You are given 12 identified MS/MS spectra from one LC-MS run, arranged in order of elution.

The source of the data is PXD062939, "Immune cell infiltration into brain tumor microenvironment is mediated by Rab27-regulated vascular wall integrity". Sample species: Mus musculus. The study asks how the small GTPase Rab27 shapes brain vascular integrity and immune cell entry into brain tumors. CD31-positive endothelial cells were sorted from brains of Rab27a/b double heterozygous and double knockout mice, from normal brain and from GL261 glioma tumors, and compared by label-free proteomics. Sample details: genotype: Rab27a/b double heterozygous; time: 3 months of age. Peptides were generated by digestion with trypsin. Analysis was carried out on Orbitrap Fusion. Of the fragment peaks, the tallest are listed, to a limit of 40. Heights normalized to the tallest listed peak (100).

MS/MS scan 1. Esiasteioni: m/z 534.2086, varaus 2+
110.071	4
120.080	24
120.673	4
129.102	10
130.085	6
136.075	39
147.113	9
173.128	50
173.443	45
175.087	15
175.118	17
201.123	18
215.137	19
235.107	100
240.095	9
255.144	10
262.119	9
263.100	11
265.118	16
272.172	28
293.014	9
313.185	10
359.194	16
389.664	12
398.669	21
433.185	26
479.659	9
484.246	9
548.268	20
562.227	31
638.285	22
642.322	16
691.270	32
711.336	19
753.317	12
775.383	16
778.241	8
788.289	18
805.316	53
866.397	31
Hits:
- DFNEEC[+58.0055]PR | 90%
Fragment matches:
m/z 120.080: immonium F
m/z 175.118: y1
m/z 235.107: a2
m/z 255.144: y2-NH3
m/z 262.119: int. FN
m/z 263.100: b2
m/z 272.172: y2
m/z 433.185: y3
m/z 562.227: y4
m/z 691.270: y5
m/z 778.241: b6-H2O
m/z 788.289: y6-NH3
m/z 805.316: y6

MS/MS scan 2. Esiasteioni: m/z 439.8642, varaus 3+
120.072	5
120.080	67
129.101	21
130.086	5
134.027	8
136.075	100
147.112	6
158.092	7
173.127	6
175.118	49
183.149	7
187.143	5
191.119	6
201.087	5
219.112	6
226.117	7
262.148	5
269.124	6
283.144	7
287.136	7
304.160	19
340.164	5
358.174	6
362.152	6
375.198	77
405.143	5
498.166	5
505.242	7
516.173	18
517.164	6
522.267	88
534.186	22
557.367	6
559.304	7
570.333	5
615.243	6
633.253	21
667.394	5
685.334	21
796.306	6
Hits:
- C[+58.0055]DKEVYFAER | 90%
Fragment matches:
m/z 120.080: immonium F
m/z 134.027: a1
m/z 136.075: immonium Y
m/z 158.092: y1-NH3
m/z 175.118: y1
m/z 191.119: int. FA-CO
m/z 201.087: int. AE
m/z 219.112: int. FA
m/z 287.136: y2-NH3
m/z 304.160: y2
m/z 358.174: y3-NH3
m/z 375.198: y3
m/z 405.143: b3
m/z 505.242: y4-NH3
m/z 516.173: b4-H2O
m/z 517.164: b4-NH3
m/z 522.267: y4
m/z 534.186: b4
m/z 615.243: b5-H2O
m/z 633.253: b5
m/z 685.334: y5

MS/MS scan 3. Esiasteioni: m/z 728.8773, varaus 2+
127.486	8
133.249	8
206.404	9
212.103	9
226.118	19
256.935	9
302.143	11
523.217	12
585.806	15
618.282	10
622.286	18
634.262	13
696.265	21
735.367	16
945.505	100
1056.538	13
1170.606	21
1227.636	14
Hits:
- ASAGPQPLLVQSC[+58.0055]K | 90%
Fragment matches:
m/z 212.103: b3-H2O
m/z 226.118: int. PQ
m/z 523.217: y4
m/z 585.806: y10(2+)
m/z 622.286: y5
m/z 735.367: y6
m/z 945.505: y8
m/z 1056.538: y9-NH3
m/z 1170.606: y10
m/z 1227.636: y11

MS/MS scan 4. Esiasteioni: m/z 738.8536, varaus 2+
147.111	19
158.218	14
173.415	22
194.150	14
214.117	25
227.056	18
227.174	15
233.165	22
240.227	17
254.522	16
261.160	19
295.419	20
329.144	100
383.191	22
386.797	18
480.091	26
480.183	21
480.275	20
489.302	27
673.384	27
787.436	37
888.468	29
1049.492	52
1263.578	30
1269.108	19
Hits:
- VNDVC[+58.0055]TNGQDLIK | 90%
Fragment matches:
m/z 147.111: y1
m/z 214.117: b2
m/z 227.174: int. LI
m/z 329.144: b3
m/z 673.384: y6
m/z 787.436: y7
m/z 888.468: y8
m/z 1049.492: y9
m/z 1263.578: y11

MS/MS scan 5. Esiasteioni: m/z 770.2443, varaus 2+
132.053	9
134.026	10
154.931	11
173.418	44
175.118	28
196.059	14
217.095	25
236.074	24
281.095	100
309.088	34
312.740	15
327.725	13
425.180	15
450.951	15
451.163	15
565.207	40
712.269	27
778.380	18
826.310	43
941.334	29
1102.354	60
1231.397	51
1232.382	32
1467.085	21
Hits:
- FC[+58.0055]EC[+58.0055]DNFNC[+58.0055]DR | 90%
Fragment matches:
m/z 175.118: y1
m/z 281.095: a2
m/z 309.088: b2
m/z 451.163: y3
m/z 565.207: y4
m/z 712.269: y5
m/z 826.310: y6
m/z 941.334: y7
m/z 1102.354: y8
m/z 1231.397: y9

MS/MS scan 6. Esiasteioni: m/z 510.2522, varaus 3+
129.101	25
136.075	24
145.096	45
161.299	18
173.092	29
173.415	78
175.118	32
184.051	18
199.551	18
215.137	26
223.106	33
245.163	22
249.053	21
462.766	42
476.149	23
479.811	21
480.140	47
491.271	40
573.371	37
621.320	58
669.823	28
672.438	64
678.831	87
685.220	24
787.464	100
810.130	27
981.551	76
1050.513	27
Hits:
- ATDC[+58.0055]VGHDVATLLR | 90%
Fragment matches:
m/z 145.096: a2
m/z 173.092: b2
m/z 175.118: y1
m/z 215.137: int. TL
m/z 462.766: y8(2+)
m/z 491.271: y9(2+)
m/z 573.371: y5
m/z 621.320: y11(2+)
m/z 669.823: y12-H2O(2+)
m/z 672.438: y6
m/z 678.831: y12(2+)
m/z 787.464: y7
m/z 981.551: y9

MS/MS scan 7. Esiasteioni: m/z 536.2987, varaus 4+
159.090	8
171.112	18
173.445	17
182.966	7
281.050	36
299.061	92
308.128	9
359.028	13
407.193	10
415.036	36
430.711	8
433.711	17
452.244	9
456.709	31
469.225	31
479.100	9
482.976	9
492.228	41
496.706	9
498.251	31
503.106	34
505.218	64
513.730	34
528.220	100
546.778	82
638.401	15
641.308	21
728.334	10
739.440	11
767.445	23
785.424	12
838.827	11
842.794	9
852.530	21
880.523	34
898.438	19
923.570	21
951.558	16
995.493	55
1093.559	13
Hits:
- VALEGLRPTIPPGISPHVC[+58.0055]K | 90%
Fragment matches:
m/z 171.112: b2
m/z 308.128: y2
m/z 407.193: y3
m/z 452.244: b5-H2O
m/z 498.251: y9(2+)
m/z 546.778: y10(2+)
m/z 641.308: y5
m/z 728.334: y6
m/z 739.440: b7
m/z 898.438: y8
m/z 995.493: y9

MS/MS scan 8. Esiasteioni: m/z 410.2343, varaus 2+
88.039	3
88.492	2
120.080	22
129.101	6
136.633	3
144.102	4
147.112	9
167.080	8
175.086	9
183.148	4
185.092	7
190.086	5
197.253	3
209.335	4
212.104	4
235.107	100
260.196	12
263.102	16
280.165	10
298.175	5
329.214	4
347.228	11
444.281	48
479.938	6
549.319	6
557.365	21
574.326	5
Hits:
- DFLPSLK | 98%
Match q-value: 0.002
Fragment matches:
m/z 88.039: a1
m/z 120.080: immonium F
m/z 129.101: y1-H2O
m/z 147.112: y1
m/z 167.080: int. PS-H2O
m/z 185.092: int. PS
m/z 235.107: a2
m/z 260.196: y2
m/z 263.102: b2
m/z 280.165: int. LPS-H2O
m/z 298.175: int. LPS
m/z 329.214: y3-H2O
m/z 347.228: y3
m/z 444.281: y4
m/z 557.365: y5

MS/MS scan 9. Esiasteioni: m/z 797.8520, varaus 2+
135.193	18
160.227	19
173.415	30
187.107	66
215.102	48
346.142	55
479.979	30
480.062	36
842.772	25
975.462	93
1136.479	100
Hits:
- DVMIC[+58.0055]PDTSLEDAK | 90%
Fragment matches:
m/z 187.107: a2
m/z 215.102: b2
m/z 346.142: b3
m/z 975.462: y9
m/z 1136.479: y10

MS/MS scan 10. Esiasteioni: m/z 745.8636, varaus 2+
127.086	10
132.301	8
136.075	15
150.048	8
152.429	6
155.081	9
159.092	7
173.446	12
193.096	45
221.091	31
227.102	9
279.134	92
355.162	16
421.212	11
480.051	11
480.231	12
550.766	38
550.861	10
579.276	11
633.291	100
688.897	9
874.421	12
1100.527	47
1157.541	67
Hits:
- GYLGPEQLPDC[+58.0055]LK | 90%
Fragment matches:
m/z 127.086: int. GP-CO
m/z 136.075: immonium Y
m/z 155.081: int. GP
m/z 193.096: a2
m/z 221.091: b2
m/z 227.102: int. PE
m/z 355.162: int. PEQ
m/z 421.212: y3
m/z 550.766: y9(2+)
m/z 579.276: y10(2+)
m/z 633.291: y5
m/z 874.421: y7
m/z 1100.527: y9
m/z 1157.541: y10

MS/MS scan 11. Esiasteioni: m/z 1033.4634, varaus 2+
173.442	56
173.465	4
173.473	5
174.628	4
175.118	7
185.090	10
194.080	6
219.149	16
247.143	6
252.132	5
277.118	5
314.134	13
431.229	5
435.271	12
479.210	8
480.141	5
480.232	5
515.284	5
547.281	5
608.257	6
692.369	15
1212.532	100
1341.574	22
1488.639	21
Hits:
- FVTTEFEPC[+58.0055]FDAADFIR | 90%
Fragment matches:
m/z 175.118: y1
m/z 219.149: a2
m/z 247.143: b2
m/z 277.118: int. EF
m/z 431.229: b4-H2O
m/z 435.271: y3
m/z 479.210: int. TTEF
m/z 692.369: y6
m/z 1212.532: y10
m/z 1341.574: y11
m/z 1488.639: y12

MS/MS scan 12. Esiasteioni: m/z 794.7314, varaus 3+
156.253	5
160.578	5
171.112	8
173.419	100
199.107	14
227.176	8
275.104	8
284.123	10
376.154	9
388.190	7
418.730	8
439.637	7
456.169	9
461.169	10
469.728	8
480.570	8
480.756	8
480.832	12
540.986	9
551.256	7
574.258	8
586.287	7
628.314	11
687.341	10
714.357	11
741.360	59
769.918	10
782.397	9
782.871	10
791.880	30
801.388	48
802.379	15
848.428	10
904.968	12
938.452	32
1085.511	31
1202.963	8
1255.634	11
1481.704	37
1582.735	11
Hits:
- TPTC[+58.0055]LLLTPEGIFHSFGYTAR | 90%
Fragment matches:
m/z 171.112: a2
m/z 199.107: b2
m/z 227.176: int. LL
m/z 275.104: int. C[+58.0055]L
m/z 284.123: int. PEG
m/z 376.154: int. TC[+58.0055]L
m/z 388.190: int. C[+58.0055]LL
m/z 461.169: b4
m/z 469.728: y8(2+)
m/z 574.258: b5
m/z 586.287: int. PTC[+58.0055]LL
m/z 628.314: y11(2+)
m/z 687.341: b6
m/z 714.357: y6
m/z 741.360: y13(2+)
m/z 782.871: y14-H2O(2+)
m/z 791.880: y14(2+)
m/z 801.388: y7
m/z 848.428: y15(2+)
m/z 904.968: y16(2+)
m/z 938.452: y8
m/z 1085.511: y9
m/z 1255.634: y11
m/z 1481.704: y13